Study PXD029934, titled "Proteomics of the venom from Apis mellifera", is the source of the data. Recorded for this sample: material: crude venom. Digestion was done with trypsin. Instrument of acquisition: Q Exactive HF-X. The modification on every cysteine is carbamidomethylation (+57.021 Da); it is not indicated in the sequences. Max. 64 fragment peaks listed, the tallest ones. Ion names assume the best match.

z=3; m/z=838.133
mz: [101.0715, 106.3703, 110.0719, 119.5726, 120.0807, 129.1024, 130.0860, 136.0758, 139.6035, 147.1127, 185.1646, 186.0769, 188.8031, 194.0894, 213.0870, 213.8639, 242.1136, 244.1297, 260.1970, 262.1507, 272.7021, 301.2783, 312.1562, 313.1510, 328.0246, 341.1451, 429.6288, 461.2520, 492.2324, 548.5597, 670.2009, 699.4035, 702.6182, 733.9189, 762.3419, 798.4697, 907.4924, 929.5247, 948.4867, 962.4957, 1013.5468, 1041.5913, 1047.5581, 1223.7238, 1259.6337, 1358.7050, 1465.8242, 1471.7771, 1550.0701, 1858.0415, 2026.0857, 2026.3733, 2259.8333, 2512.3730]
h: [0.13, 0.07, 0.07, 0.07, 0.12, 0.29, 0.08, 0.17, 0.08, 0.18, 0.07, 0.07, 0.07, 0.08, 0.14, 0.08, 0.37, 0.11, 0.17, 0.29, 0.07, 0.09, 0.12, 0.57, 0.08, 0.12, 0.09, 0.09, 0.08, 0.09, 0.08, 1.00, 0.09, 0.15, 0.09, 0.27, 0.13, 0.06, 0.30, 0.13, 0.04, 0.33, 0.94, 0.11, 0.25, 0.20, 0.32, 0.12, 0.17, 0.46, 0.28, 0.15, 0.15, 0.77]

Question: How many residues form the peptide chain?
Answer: 23 residues in total.

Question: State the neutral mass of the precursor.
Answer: Neutral mass: 2511.377 Da; formula: (m/z − 1.00728) × 3.

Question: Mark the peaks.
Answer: 101.0715 (imm(Q)) | 110.0719 (imm(H)) | 129.1024 (y1-H2O) | 130.0860 (y1-NH3) | 147.1127 (y1) | 213.0870 (int(PD)) | 242.1136 (b2) | 244.1297 (int(DK)) | 260.1970 (y2) | 312.1562 (int(VPD)) | 313.1510 (b3) | 341.1451 (int(PEN)) | 699.4035 (y6) | 798.4697 (y7) | 907.4924 (b17++) | 929.5247 (y17++) | 948.4867 (b9) | 1041.5913 (y9) | 1047.5581 (b10) | 1259.6337 (b12) | 1358.7050 (b13) | 1465.8242 (y13) | 1471.7771 (b14) | 1858.0415 (y17) | 2512.3730 (prec)

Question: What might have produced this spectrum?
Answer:
- (+42.01)-AQALQTHGVVPDVIDKVPENVLK (0.99)

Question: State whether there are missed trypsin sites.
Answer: Missed after K16; count 1.

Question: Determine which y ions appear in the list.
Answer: y1, y2, y6, y7, y9, y13 and y17.

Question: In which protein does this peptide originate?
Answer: Protein D2 isoform X1 (408516, A0A7M7IWK8), residues 33 to 55.